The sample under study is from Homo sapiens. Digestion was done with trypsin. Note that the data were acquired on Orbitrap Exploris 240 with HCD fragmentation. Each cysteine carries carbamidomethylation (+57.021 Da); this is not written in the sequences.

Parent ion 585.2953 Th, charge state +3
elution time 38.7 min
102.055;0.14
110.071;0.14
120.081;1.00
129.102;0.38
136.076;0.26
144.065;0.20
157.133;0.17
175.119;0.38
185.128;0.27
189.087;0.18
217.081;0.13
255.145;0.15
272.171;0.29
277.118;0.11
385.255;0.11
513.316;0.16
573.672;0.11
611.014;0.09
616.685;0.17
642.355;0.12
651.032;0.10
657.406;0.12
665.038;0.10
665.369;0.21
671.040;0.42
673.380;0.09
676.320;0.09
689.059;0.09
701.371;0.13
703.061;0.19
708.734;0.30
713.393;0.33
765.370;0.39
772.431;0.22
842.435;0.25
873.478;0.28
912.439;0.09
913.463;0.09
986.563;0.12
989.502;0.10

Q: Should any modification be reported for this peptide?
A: Yes. To be listed: oxidation on M1.

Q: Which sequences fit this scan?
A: M(+15.99)RAAFTAFEEAQLPR
Probability: 98%
Close rivals: none in contention

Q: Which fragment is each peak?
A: 102.06 -> imm. E | 120.08 -> imm. F | 175.12 -> y1 | 255.15 -> y2-NH3 | 272.17 -> y2 | 277.12 -> int FE | 385.26 -> y3 | 513.32 -> y4 | 676.32 -> b6-H2O | 701.37 -> b7-CH4SO | 713.39 -> y6 | 765.37 -> b7 | 842.44 -> y7 | 912.44 -> b8 | 989.50 -> y8